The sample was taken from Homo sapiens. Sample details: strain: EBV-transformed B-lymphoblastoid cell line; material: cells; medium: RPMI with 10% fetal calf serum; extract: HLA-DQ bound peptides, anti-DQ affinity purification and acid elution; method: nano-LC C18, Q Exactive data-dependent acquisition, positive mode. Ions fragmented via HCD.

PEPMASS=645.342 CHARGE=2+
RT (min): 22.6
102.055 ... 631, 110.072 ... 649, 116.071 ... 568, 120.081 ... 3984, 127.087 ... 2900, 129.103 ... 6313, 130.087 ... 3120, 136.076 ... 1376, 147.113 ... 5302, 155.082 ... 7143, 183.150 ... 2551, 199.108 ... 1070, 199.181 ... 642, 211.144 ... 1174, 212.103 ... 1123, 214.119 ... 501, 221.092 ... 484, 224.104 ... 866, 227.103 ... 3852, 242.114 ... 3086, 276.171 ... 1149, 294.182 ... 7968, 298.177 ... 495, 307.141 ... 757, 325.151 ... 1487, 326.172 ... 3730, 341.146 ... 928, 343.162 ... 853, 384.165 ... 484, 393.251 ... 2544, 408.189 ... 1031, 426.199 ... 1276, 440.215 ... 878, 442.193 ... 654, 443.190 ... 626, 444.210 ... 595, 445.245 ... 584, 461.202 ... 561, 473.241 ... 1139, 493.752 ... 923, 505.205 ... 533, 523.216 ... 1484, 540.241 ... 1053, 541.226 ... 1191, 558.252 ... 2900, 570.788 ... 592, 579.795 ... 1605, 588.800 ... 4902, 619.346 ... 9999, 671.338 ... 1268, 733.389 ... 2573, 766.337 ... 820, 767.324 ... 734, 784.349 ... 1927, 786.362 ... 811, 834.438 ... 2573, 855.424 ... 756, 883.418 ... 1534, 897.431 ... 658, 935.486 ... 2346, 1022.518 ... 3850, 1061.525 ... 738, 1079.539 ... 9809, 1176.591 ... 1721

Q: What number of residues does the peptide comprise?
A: Length: 12 residues.

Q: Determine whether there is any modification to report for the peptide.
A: No.

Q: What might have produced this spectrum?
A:
* IPGSTTNPEVFK - high, 99%

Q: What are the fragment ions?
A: E immonium at 102.055 | F immonium at 120.081 | internal PG-CO at 127.087 | y1-H2O at 129.103 | y1-NH3 at 130.087 | y1 at 147.113 | internal PG at 155.082 | a2 at 183.150 | internal PE-CO at 199.108 | b2 at 211.144 | internal NP at 212.103 | internal PGS-H2O at 224.104 | internal PE at 227.103 | internal PGS at 242.114 | y2-H2O at 276.171 | y2 at 294.182 | internal PEV at 326.172 | internal NPE at 341.146 | internal PGST at 343.162 | y3 at 393.251 | internal NPEV at 440.215 | internal TNPE at 442.193 | internal PGSTT at 444.210 | internal PEVF at 473.241 | internal PGSTTN at 558.252 | y11-H2O²⁺ at 579.795 | y11²⁺ at 588.800 | y5 at 619.346 | b7 at 671.338 | y6 at 733.389 | y7 at 834.438 | b9 at 897.431 | y8 at 935.486 | y9 at 1022.518 | y10-H2O at 1061.525 | y10 at 1079.539 | y11 at 1176.591